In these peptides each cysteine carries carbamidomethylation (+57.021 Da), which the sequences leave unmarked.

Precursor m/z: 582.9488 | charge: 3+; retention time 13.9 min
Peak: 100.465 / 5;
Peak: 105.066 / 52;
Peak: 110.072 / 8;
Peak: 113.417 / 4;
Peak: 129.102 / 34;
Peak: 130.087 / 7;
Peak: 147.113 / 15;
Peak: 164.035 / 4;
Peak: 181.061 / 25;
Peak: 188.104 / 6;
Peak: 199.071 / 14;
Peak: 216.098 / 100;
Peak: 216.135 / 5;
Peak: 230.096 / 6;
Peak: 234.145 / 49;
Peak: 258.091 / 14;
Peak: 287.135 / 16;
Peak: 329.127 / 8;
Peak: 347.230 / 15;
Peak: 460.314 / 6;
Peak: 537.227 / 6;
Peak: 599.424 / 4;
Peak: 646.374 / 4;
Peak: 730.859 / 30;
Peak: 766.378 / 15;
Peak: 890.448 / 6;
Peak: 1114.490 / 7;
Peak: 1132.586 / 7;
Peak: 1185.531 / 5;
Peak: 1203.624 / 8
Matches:
1. SQAPCANKDEADLISK, 0.99
Modified residues: only the fixed ones
Formula: C71H119N21O28S
Calculated mass: 1745.8254 Da
Precursor mass error: -0.5 ppm
Explained intensity: 75%
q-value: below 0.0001
Protein match: Transmembrane protein 209 (Tmem209, Q8BRG8)
Species: Mus musculus
Residues whose order the peaks leave open: S1-Q2, P4-C5, N7-K8, D9-E10, A11-D12
Peaks accounted for: {"y1 +K": 147.113, "y2 +S": 234.145, "y3 +I": 347.230, "y4 +L": 460.314, "y6 +AD": 646.374, "y8 +DE": 890.448, "y10 +NK": 1132.586, "y11 +A": 1203.624, "y13++ +PC": 730.859, "y14++ +A": 766.378, "b2 +SQ": 216.098, "b3 +A": 287.135, "y1-H2O": 129.102, "y1-NH3": 130.087, "y2-H2O": 216.135, "b2-NH3": 199.071, "a2": 188.104, "int. PC-CO": 230.096, "int. PC": 258.091, "int. APC": 329.127}

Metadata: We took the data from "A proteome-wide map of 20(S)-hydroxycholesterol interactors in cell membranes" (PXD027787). The sample under study is from Mus musculus. Sample conditions: strain: NIH3T3; material: cell lysate; extract: biotinylated 20(S)-hydroxycholesterol probe pulldown. Proteolysis: trypsin. The peptide ions were fragmented by HCD.